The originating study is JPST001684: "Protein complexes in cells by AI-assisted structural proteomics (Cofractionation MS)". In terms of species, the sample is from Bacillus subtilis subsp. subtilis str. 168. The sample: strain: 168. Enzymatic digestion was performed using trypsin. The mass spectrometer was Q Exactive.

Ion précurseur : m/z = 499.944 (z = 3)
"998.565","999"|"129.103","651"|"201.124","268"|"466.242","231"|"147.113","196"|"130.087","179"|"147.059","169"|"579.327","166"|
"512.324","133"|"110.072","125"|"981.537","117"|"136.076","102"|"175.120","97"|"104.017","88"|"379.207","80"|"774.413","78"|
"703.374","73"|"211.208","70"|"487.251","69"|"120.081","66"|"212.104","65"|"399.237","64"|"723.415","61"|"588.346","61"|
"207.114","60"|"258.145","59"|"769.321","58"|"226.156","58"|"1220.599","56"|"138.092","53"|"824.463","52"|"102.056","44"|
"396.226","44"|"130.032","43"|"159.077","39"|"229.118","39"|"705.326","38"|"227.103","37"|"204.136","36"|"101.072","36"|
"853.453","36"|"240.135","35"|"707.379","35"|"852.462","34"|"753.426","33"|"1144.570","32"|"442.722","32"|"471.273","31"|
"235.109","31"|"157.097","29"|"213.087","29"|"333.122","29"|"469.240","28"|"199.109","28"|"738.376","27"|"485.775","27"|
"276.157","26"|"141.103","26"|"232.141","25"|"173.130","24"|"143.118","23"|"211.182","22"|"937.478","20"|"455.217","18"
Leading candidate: unassigned